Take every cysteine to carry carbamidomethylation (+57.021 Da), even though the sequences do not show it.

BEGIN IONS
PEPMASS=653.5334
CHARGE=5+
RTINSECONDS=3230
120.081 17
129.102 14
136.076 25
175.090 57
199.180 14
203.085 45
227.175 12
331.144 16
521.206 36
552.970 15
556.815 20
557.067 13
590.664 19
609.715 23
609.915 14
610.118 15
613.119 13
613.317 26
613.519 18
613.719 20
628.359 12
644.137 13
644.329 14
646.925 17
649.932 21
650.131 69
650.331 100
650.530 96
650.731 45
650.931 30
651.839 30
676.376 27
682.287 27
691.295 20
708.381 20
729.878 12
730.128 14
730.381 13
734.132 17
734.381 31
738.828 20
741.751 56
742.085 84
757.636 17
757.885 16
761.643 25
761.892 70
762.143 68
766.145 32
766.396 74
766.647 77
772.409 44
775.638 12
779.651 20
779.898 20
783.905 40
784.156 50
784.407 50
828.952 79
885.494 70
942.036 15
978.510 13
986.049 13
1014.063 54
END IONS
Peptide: MAQNTENHDPVGSILIQIHEDLYQLKEK (confidence 0.90)
PTMs: none | Theoretical neutral mass: 3262.6292 Da | Precursor error: +0.4 ppm | Intensity explained: 58%
Explained peaks:
651.839	y10++
708.381	y11++
772.409	y12++
828.952	y13++
552.970	y13+++
885.494	y14++
590.664	y14+++
942.036	y15++
628.359	y15+++
1014.063	y17++
676.376	y17+++
741.751	y19+++
978.510	y25+++
613.119	y26^5
203.085	b2
331.144	b3
521.206	b9++
691.295	b13++
129.102	y1-H2O
682.287	b13-H2O++
738.828	b14-H2O++
175.090	a2
649.932	parent-H2O^5
650.131	parent-NH3^5
136.076	immonium Y
613.317	y26^5 13C
613.519	y26^5 13C2
613.719	y26^5 13C3
650.331	parent-NH3^5 13C
650.530	parent-NH3^5 13C2
650.731	parent-NH3^5 13C3
742.085	y19+++ 13C

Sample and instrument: Sample conditions: run type: standard. Fragmentation was done with HCD. Material: synthetic peptides.